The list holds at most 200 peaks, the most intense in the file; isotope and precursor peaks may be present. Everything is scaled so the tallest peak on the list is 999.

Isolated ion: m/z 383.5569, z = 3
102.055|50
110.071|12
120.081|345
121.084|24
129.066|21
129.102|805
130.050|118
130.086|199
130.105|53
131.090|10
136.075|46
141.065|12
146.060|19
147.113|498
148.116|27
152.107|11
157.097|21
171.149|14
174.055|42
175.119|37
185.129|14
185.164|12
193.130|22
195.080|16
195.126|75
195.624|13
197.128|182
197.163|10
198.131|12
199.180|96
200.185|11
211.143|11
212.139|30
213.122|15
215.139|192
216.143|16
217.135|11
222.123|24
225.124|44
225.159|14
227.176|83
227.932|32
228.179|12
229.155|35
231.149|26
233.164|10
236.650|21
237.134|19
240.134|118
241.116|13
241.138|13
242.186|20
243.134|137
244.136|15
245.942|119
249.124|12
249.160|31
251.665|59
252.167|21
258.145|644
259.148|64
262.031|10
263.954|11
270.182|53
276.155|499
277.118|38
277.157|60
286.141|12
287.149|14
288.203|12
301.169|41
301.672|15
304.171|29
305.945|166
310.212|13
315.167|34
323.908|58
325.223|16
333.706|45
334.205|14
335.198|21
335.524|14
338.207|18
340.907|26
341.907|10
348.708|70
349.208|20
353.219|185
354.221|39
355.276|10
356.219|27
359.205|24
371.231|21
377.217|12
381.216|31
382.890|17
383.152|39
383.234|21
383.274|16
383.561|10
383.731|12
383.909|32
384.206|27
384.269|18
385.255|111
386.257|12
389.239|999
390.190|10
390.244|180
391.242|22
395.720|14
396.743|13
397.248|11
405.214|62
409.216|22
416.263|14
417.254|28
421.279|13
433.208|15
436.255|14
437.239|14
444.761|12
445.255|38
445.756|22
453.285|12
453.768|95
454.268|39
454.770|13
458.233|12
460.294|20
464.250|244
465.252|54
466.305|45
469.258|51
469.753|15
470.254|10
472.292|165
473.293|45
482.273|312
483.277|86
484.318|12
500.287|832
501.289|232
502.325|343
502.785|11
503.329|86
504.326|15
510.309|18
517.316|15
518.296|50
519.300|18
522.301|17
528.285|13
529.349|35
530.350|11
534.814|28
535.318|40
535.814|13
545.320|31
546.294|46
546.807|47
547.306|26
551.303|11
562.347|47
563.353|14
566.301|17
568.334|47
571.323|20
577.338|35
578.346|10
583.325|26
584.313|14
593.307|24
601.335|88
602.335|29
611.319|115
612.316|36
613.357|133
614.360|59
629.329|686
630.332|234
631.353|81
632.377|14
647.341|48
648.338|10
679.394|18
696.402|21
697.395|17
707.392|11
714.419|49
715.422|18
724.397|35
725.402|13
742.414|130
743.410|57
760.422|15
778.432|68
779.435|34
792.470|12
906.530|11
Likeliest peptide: ELKFELLEK (confidence 99%)
Theoretical neutral mass: 1147.6489 Da
Precursor error: -0.0 ppm
Cleavages seen: 8 of 8
Observed mass: 1147.649 Da
Residues whose order the peaks leave open: none
Peak labels: 102.055 -> a(1) | 120.081 -> F immonium | 121.084 -> F immonium+i | 129.102 -> y(1)-H2O | 130.086 -> y(1)-NH3 | 130.105 -> y(1)-H2O+i | 131.090 -> y(1)-NH3+i | 147.113 -> y(1) | 148.116 -> y(1)+i | 195.126 -> y(3)^2 | 199.180 -> internal-LL-CO | 200.185 -> internal-LL-CO+i | 215.139 -> a(2) | 216.143 -> a(2)+i | 225.124 -> b(2)-H2O | 227.176 -> internal-LL | 228.179 -> internal-LL+i | 242.186 -> internal-LK | 243.134 -> b(2) | 244.136 -> b(2)+i | 249.124 -> internal-FE-CO | 251.665 -> y(4)^2 | 252.167 -> y(4)^2+i | 258.145 -> y(2)-H2O | 259.148 -> y(2)-H2O+i | 276.155 -> y(2) | 277.118 -> internal-FE | 277.157 -> y(2)+i | 315.167 -> b(5)-H2O^2 | 338.207 -> internal-ELL-H2O | 353.219 -> b(3)-H2O | 354.221 -> b(3)-H2O+i | 356.219 -> internal-ELL | 371.231 -> b(3) | 389.239 -> y(3) | 390.244 -> y(3)+i | 405.214 -> internal-KFE | 444.761 -> y(7)-H2O^2 | 445.255 -> y(7)-NH3^2 | 445.756 -> y(7)-NH3^2+i | 453.768 -> y(7)^2 | 454.268 -> y(7)^2+i | 454.770 -> y(7)^2+2i | 484.318 -> y(4)-H2O | 500.287 -> b(4)-H2O | 501.289 -> b(4)-H2O+i | 502.325 -> y(4) | 503.329 -> y(4)+i | 510.309 -> y(8)^2 | 518.296 -> b(4) | 519.300 -> b(4)+i | 613.357 -> y(5)-H2O | 614.360 -> y(5)-H2O+i | 629.329 -> b(5)-H2O | 630.332 -> b(5)-H2O+i | 647.341 -> b(5) | 648.338 -> b(5)+i | 742.414 -> b(6)-H2O | 760.422 -> b(6) | 778.432 -> y(6) | 779.435 -> y(6)+i | 906.530 -> y(7)

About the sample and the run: Experimental condition: run type: standard. Peptides were fragmented with HCD. Material: synthetic peptides.